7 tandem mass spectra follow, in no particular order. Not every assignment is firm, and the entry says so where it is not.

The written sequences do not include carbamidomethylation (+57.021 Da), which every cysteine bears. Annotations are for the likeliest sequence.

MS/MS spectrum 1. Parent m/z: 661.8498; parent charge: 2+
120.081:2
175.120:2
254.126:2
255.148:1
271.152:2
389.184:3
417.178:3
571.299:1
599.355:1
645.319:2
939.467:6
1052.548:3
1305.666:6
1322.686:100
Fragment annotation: 175.12 = y1 +R | 571.30 = y5 | 939.47 = y9 | 1052.55 = y10 +I | 271.15 = b2 +NR | 255.15 = y2-NH3 | 254.13 = b2-NH3
Top candidate: NRIPAAEANNPR
Certainty: high, 90%
Matched intensity: 14%
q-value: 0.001
Precursor neutral mass: 1321.685 Da

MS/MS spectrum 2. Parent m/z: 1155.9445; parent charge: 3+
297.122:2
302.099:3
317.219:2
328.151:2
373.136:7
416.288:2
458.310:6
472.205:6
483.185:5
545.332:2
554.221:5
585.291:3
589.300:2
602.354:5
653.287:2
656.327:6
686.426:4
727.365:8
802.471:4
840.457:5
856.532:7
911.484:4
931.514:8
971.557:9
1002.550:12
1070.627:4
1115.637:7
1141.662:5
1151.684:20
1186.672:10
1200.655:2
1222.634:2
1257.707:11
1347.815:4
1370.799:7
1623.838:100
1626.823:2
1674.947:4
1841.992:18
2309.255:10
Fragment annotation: 589.30 = y5 | 1200.66 = y12 | 1626.82 = y32++
Top candidate: VLQFASPSFDAATAELTMALLSGGTLVLATPESR at M+1
Certainty: low, 40%
Precursor neutral mass: 3464.812 Da (M+1 peak)

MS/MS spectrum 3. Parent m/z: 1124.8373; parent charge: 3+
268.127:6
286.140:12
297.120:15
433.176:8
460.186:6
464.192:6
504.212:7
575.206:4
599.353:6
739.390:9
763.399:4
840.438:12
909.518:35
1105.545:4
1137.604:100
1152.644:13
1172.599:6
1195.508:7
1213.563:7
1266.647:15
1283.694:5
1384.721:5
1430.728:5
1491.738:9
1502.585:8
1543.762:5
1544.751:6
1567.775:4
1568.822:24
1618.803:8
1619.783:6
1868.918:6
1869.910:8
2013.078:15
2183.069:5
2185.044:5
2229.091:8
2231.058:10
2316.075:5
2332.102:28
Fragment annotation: 739.39 = y7 | 840.44 = y8 +T | 1137.60 = y11 +PSL | 1266.65 = y12 +E | 1543.76 = y14 +NY | 1868.92 = y17 +PEV | 2332.10 = y22 | 286.14 = b3 +DGL | 433.18 = b4 +M(ox) | 504.21 = b5 +A | 1502.59 = b14 | 268.13 = b3-H2O | 464.19 = internal PHGGD | 1869.91 = y17 isotope
Top candidate: DGLM(ox)AYEQDPHGGDPEVNYEPSLTGGLHEAR at M+2
Certainty: high, 90%
Matched intensity: 51%
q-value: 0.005
Precursor neutral mass: 3371.490 Da (M+2 peak)

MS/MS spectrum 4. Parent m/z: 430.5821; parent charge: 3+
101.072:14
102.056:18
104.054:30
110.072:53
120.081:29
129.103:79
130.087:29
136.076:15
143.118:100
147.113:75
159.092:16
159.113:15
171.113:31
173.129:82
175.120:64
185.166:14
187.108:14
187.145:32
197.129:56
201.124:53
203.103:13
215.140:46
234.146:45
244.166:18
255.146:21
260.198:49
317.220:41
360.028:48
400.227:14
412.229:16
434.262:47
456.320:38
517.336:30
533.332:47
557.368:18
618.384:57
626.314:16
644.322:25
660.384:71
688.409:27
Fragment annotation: 147.11 = y1 +K | 234.15 = y2 +S | 434.26 = y4 +SL | 533.33 = y5 +V | 644.32 = b6 | 129.10 = y1-H2O | 130.09 = y1-NH3 | 626.31 = b6-H2O
Top candidate: ADKIDTIVSLSK
Certainty: high, 90%
Matched intensity: 24%
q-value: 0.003
Precursor neutral mass: 1288.724 Da

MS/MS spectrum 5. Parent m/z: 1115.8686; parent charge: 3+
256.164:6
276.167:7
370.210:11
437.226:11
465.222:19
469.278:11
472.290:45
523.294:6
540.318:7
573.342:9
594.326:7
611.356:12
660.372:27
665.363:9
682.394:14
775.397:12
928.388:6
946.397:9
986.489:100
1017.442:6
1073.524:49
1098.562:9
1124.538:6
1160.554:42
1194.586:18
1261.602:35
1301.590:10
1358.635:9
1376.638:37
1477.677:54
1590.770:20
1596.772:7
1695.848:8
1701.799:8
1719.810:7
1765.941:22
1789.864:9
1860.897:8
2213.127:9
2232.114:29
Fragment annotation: 276.17 = y2 +TR | 472.29 = y4 +PV | 573.34 = y5 +T | 660.37 = y6 +S | 775.40 = y7 +D | 986.49 = y9 +PN | 1073.52 = y10 +S | 1160.55 = y11 +S | 1261.60 = y12 +T | 1376.64 = y13 +D | 1477.68 = y14 +T | 1590.77 = y15 +L | 1789.86 = y17 +AQ | 1860.90 = y18 +A | 256.16 = b3 +GVV | 370.21 = b4 +N | 469.28 = b5 +V | 540.32 = b6 +A | 611.36 = b7 +A | 682.39 = b8 +A | 1301.59 = b14 | 1358.64 = y13-H2O | 1701.80 = y16-NH3 | 523.29 = b6-NH3 | 594.33 = b7-NH3 | 665.36 = b8-NH3
Top candidate: GVVNVAAAGN(deam)SNMDLAAAQLTDTSSPNDSTPVTR
Certainty: low, 45%
Could also be: GVVNVAAAGNSN(deam)MDLAAAQLTDTSSPNDSTPVTR - low, 40%; GVVNVAAAGNSNMDLAAAQLTDTSSPNDSTPVTR at M+1 - very low, 10%
Precursor neutral mass: 3344.584 Da

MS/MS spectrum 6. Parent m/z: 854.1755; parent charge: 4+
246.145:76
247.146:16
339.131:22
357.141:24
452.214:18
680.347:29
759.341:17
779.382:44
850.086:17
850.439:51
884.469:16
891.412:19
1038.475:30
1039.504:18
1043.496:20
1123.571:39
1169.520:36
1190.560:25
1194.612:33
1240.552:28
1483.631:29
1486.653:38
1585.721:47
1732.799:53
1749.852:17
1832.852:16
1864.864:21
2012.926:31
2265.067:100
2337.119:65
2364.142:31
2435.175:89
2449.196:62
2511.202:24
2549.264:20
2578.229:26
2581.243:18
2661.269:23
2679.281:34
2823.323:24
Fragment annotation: 246.15 = y2 +VQ | 2823.32 = b27 | 1732.80 = y15-H2O | 357.14 = b4-H2O
Top candidate: GSTELAVWTLHAAPGATSEPHSLNHEEVFVVQ
Certainty: low, 40%
Precursor neutral mass: 3412.673 Da

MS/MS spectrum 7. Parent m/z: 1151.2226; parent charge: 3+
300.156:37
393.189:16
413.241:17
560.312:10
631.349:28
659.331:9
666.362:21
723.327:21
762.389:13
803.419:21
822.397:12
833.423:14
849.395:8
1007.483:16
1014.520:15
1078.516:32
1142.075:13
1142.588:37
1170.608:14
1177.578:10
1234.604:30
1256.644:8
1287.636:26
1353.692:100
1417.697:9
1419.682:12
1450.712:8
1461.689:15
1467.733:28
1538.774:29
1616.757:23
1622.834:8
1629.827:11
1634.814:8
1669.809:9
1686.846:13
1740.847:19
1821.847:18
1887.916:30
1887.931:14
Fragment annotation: 723.33 = y7 | 822.40 = y8 +V | 1007.48 = y10 +NA | 1078.52 = y11 +A | 1177.58 = y12 +V | 1234.60 = y13 +G | 1419.68 = y15 +GQ | 1629.83 = y17 +PL | 1686.85 = y18 +G | 393.19 = b4 | 1461.69 = b14 | 1821.85 = b18 | 659.33 = y7-CH4SO | 1014.52 = y11-CH4SO | 1170.61 = y13-CH4SO | 1669.81 = y18-NH3
Top candidate: TPGHPEYGHTVGVETTTGPLGQGVANAVGMAM(ox)AAR at M+1
Certainty: low, 50%
Could also be: TPGHPEYGHTVGVETTTGPLGQGVANAVGM(ox)AMAAR at M+1 - low, 40%
Precursor neutral mass: 3450.646 Da (M+1 peak)

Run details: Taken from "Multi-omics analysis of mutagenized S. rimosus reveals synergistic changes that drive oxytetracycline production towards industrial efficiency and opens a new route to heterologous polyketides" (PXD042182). Source organism: Streptomyces rimosus subsp. rimosus. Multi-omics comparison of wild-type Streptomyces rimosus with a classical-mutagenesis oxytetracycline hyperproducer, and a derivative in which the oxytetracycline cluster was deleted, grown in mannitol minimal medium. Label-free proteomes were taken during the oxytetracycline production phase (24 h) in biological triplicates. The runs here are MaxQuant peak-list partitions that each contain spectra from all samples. Enzyme: trypsin. The data come from Q Exactive HF. Fragments with a clear isotope pattern were recalculated as singly charged ions.